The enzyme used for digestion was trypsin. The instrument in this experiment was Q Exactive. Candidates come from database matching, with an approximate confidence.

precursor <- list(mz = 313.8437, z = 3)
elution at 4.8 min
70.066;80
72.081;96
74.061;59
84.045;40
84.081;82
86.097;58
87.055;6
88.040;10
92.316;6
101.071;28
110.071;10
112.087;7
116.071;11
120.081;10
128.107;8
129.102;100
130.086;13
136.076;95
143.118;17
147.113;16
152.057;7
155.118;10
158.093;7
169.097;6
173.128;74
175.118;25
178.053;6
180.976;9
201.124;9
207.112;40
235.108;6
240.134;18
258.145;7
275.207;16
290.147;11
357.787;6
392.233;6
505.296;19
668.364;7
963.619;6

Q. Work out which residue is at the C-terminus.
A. Lysine [K].

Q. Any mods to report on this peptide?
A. No reportable modification.

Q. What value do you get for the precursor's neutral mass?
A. 938.509 Da, where the mass equals 3 times (m/z − 1.00728).

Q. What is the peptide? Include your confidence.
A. TVAYTEKK, probability 98%

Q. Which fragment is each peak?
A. 147.113 y1, 74.061 y1 2+, 275.207 y2, 505.296 y4, 668.364 y5, 201.124 b2, 129.102 y1-H2O, 130.086 y1-NH3, 173.128 a2, 72.081 imm(V), 84.045 imm(E-H2O), 84.081 imm(K-NH3), 136.076 imm(Y)

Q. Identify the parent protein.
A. Protein disulfide-isomerase A3 (Pdia3, P27773), residues 219 to 226.

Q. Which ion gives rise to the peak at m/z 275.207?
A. You are looking at y2 at m/z 275.207, which corresponds to the last 2 residues (KK), charge 1+.

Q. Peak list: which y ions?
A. y1, y2, y4 and y5.

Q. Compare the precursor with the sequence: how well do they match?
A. With a calculated m/z of 313.8430, the error comes to +2.1 ppm.